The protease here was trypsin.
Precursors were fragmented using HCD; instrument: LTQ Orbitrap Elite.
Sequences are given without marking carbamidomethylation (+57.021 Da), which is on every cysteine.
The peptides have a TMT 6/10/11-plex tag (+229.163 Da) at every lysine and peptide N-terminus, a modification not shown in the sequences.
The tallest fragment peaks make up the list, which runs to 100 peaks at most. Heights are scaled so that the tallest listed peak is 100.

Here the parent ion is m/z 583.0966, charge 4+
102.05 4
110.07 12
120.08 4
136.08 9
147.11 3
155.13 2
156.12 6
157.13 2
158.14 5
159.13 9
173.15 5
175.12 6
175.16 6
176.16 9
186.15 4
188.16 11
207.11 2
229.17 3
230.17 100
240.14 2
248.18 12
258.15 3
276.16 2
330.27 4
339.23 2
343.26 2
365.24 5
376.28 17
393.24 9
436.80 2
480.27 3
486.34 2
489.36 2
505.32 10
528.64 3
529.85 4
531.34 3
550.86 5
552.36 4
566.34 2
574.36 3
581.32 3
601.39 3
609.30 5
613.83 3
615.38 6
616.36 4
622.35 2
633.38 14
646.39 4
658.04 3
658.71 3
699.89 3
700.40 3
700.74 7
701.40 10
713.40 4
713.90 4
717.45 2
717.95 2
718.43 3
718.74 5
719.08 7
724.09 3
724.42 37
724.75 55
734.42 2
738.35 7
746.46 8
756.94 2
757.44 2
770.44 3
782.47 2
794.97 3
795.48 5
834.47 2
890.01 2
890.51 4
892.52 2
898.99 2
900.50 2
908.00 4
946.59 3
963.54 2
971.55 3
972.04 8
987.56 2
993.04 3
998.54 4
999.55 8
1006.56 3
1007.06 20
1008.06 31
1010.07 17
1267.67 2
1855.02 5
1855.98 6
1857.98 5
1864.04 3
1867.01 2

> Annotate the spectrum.
376.28 y1 +K; 505.32 y2 +E; 633.38 y3 +Q; 746.46 y4 +I; 552.36 y5^2 +K; 531.34 y7^3 +MK; 574.36 y8^3 +E; 646.39 y10^3 +SE; 393.24 b1 +Y; 480.27 b2 +S; 738.35 b4 +EE; 613.83 b6^2 +MK; 528.64 b7^3 +K; 566.34 b8^3 +I; 616.36 y3-NH3; 365.24 a1; 581.32 a3; 102.05 E immonium; 136.08 Y immonium; 230.17 intact tag

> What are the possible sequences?
YSEEMKKIQEK [0.99]

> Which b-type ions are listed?
b1, b2, b4, b6, b7 and b8.

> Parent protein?
Transcriptional activator protein Pur-alpha (Pura, P42669), residues 273 to 283.

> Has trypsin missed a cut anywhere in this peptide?
n = 2; after K6 and K7.

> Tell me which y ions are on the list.
y1, y2, y3, y4, y5, y7, y8 and y10.